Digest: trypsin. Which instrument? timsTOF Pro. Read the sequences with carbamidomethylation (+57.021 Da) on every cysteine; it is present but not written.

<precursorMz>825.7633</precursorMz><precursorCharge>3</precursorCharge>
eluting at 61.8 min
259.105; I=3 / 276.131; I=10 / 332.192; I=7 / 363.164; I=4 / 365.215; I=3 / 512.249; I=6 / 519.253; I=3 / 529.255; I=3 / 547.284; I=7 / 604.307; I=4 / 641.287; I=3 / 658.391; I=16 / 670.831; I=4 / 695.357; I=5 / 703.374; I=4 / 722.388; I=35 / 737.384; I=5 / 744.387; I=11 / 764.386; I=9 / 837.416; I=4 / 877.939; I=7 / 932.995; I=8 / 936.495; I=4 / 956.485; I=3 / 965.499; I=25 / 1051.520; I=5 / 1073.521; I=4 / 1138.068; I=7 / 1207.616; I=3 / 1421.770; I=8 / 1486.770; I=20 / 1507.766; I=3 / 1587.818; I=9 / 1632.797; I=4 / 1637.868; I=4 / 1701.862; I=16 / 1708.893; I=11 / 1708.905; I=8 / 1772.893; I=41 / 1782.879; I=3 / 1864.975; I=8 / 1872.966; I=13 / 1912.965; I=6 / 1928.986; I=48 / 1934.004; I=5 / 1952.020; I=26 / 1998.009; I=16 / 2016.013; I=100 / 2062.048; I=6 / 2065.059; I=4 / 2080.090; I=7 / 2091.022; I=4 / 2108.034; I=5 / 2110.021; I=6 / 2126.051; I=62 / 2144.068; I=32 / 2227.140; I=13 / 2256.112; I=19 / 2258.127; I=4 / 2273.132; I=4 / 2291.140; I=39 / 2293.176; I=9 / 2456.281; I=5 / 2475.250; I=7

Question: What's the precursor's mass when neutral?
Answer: The expression (m/z − 1.00728) × 3 evaluates to 2474.268 Da.

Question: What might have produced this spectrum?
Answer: AIFQSGVANTPSHSIKDPLM[Oxidation]FAK, probability 99%

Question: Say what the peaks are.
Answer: {"2016.013": "y19", "2126.051": "y20-H2O", "1928.986": "y18", "1772.893": "y16", "2291.140": "y21", "722.388": "y6", "2144.068": "y20", "1952.020": "y19-CH4SO", "965.499": "y8", "1486.770": "y13", "1701.862": "y15", "658.391": "y6-CH4SO", "1998.009": "y19-H2O", "2227.140": "y21-CH4SO", "1708.893": "y16-CH4SO", "276.131": "internal FQ", "1587.818": "y14", "764.386": "y21^3", "1864.975": "y18-CH4SO", "547.284": "b5", "332.192": "b3", "877.939": "y16-H2O^2", "2475.250": "precursor", "512.249": "y4", "695.357": "y12^2", "363.164": "internal FQS", "1637.868": "y15-CH4SO", "2273.132": "y21-H2O", "936.495": "y17^2", "703.374": "b7", "837.416": "y7", "604.307": "b6", "2258.127": "b21", "956.485": "y18-NH3^2", "365.215": "y3"}